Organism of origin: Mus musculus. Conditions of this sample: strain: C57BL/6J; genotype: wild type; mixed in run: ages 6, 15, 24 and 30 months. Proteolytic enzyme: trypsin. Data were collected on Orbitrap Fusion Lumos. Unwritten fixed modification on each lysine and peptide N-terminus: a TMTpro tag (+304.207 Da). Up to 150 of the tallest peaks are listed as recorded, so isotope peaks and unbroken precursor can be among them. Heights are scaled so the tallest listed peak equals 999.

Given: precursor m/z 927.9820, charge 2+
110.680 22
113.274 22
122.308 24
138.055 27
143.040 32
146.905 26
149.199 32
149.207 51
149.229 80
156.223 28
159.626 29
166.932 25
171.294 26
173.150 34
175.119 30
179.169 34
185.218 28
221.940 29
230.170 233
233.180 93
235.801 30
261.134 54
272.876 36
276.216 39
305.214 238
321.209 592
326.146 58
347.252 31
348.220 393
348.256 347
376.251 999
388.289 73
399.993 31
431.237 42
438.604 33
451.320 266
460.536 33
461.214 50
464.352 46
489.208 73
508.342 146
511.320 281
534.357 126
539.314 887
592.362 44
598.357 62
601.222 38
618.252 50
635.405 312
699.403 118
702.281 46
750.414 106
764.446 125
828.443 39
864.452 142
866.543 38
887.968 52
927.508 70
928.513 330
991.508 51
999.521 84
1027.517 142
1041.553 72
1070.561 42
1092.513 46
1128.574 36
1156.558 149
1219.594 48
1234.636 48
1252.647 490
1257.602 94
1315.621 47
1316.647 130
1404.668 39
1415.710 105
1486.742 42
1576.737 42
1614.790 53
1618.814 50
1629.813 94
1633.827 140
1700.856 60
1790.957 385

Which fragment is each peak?
- 305.214: intact tag
- 326.146: int PNN
- 348.256: a1
- 376.251: b1
- 451.320: y1
- 489.208: int YPNN
- 511.320: a2
- 534.357: y2-CH4SO
- 539.314: b2
- 598.357: y2
- 618.252: int PNNYE
- 635.405: y3-CH4SO
- 699.403: y3
- 750.414: b4
- 764.446: y4-CH4SO
- 828.443: y4
- 864.452: b5
- 927.508: y5-CH4SO
- 991.508: y5
- 999.521: a6
- 1027.517: b6
- 1041.553: y6-CH4SO
- 1156.558: b7
- 1219.594: y7
- 1252.647: y8-CH4SO
- 1257.602: b8
- 1316.647: y8
- 1415.710: y9-CH4SO

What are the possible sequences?
AYPNNYETM(+15.99)K (prob. 99%)

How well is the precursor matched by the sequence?
The m/z should be 927.9812 in theory, so the error is +0.8 ppm.